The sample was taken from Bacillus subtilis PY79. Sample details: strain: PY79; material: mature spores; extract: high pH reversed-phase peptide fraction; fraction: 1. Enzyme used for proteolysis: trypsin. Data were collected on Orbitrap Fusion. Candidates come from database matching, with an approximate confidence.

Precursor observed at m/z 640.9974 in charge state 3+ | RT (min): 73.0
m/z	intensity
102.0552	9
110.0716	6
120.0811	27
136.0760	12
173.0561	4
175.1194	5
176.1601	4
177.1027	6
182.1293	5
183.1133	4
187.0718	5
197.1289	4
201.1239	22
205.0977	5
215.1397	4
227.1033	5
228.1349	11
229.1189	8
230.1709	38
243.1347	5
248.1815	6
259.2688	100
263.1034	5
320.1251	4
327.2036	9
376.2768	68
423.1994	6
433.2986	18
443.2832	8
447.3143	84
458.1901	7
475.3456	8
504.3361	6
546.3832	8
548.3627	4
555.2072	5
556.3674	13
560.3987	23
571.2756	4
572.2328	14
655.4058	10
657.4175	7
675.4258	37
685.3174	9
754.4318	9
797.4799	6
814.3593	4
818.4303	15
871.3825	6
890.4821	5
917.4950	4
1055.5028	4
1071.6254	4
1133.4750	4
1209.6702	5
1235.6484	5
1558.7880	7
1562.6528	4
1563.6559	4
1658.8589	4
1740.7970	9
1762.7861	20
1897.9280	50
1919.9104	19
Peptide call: NPSSGEIEGFDIDIAK[TMT6plex] - 0.99
PTMs: a TMT 6/10/11-plex tag on K16; Molecular formula: C81[13C]4H134N19[15N]O30; Monoisotopic mass: 1919.9679 Da; Precursor error: +1.3 ppm; Backbone bonds with an ion: 9 of 15; Protein's organism: Bacillus subtilis; Observed mass: 1919.970 Da; Order taken from the database: N1-E6, F10-D11
Peak labels: Imm-E 102.0552, Imm-F 120.0811, intact tag 230.1709, internal-GFD 320.1251, y1 376.2768, y2 447.3143, internal-PSSGE 458.1901, b6-NH3 555.2072, y3 560.3987, internal-PSSGEI 571.2756, b6 572.2328, y4-H2O 657.4175, y4 675.4258, b7 685.3174, b8 814.3593, b9 871.3825, b11 1133.4750